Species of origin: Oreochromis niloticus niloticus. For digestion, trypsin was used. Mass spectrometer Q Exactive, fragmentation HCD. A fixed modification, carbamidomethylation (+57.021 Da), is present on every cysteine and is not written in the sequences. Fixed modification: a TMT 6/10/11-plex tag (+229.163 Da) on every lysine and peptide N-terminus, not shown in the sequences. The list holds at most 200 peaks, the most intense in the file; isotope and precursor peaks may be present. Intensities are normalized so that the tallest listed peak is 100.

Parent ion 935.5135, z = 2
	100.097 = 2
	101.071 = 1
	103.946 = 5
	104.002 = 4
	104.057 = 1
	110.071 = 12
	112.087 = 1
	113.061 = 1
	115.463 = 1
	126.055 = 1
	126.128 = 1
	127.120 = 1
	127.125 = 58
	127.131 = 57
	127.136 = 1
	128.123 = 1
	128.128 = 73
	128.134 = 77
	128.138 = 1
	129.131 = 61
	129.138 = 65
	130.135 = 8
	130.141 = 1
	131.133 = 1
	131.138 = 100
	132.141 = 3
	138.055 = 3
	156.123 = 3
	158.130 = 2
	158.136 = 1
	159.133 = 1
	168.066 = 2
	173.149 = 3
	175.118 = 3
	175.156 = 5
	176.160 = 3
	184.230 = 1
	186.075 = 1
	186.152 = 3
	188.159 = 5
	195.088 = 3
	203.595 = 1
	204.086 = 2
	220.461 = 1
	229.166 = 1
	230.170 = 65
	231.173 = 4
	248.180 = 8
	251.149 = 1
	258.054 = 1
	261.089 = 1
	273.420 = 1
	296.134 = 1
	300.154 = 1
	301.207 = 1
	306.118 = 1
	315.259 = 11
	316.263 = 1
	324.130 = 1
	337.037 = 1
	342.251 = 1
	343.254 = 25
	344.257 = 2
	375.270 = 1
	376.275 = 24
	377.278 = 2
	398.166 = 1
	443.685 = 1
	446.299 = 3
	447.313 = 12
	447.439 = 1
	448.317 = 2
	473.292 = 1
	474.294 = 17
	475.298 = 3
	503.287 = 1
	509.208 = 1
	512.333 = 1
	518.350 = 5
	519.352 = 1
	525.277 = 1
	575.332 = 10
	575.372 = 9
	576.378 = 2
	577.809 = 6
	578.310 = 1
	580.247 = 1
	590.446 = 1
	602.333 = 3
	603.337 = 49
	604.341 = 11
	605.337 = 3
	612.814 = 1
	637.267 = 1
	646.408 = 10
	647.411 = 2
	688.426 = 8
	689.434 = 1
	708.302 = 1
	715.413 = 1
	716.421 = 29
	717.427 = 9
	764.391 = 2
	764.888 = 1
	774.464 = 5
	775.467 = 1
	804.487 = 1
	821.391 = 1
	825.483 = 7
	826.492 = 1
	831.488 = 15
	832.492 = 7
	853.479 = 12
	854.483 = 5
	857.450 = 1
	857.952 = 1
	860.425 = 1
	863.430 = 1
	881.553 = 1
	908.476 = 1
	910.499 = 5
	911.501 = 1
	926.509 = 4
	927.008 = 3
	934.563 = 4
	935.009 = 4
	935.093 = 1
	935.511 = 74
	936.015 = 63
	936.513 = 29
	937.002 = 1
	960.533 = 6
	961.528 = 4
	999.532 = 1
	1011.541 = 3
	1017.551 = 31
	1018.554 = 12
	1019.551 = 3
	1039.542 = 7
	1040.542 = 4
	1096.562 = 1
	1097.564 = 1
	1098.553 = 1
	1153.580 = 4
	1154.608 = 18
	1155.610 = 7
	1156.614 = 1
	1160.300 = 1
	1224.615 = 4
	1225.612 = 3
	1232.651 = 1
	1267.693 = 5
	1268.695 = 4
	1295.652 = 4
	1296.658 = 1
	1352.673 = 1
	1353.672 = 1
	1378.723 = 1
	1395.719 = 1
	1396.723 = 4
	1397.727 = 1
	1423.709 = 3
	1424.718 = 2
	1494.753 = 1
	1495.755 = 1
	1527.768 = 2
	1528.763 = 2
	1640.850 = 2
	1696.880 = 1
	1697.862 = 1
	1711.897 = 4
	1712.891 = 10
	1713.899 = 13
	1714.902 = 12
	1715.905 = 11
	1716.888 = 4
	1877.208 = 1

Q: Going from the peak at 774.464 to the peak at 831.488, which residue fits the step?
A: The observed gap, 57.024, agrees with the residue mass of glycine (G), 57.021.

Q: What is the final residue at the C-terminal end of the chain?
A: It is lysine (K).

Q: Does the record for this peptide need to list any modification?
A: None.

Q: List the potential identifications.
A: LMELHGEGGAAGAAK
Confidence: 0.99

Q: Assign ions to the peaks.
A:
110.071 imm(H)
126.128 tag reporter
127.120 tag reporter
127.125 tag reporter
127.131 tag reporter
127.136 tag reporter
128.123 tag reporter
128.128 tag reporter
128.134 tag reporter
128.138 tag reporter
129.131 tag reporter
129.138 tag reporter
130.135 tag reporter
130.141 tag reporter
131.133 tag reporter
131.138 tag reporter
132.141 tag reporter 13C
195.088 int(HG)
230.170 cleaved tag
231.173 cleaved tag 13C
251.149 int(LH)
261.089 int(ME)
306.118 int(HGE-H2O)
315.259 a1+
316.263 a1+ 13C
324.130 int(HGE)
343.254 b1+
344.257 b1+ 13C
376.275 y1+
377.278 y1+ 13C
446.299 a2+
447.313 y2+
448.317 y2+ 13C
474.294 b2+
475.298 b2+ 13C
518.350 y3+
519.352 y3+ 13C
575.372 y4+
576.378 y4+ 13C
577.809 y11++
578.310 y11++ 13C
603.337 b3+
604.341 b3+ 13C
612.814 b10++
646.408 y5+
647.411 y5+ 13C
688.426 a4+
689.434 a4+ 13C
716.421 b4+
717.427 b4+ 13C
764.391 y14++
764.888 y14++ 13C
774.464 y7+
775.467 y7+ 13C
825.483 a5+
826.492 a5+ 13C
831.488 y8+
832.492 y8+ 13C
853.479 b5+
854.483 b5+ 13C
910.499 b6+
911.501 b6+ 13C
926.509 p-H2O++
927.008 p-H2O++ 13C
935.511 p++
936.015 p++ 13C
936.513 p++ 13C2
960.533 y9+
961.528 y9+ 13C
999.532 y10-H2O+
1011.541 a7+
1017.551 y10+
1018.554 y10+ 13C
1019.551 y10+ 13C2
1039.542 b7+
1040.542 b7+ 13C
1096.562 b8+
1097.564 b8+ 13C
1153.580 b9+
1154.608 y11+
1155.610 y11+ 13C
1156.614 y11+ 13C2
1224.615 b10+
1225.612 b10+ 13C
1267.693 y12+
1268.695 y12+ 13C
1295.652 b11+
1296.658 b11+ 13C
1352.673 b12+
1353.672 b12+ 13C
1378.723 y13-H2O+
1395.719 a13+
1396.723 y13+
1397.727 y13+ 13C
1423.709 b13+
1424.718 b13+ 13C
1494.753 b14+
1495.755 b14+ 13C
1527.768 y14+
1528.763 y14+ 13C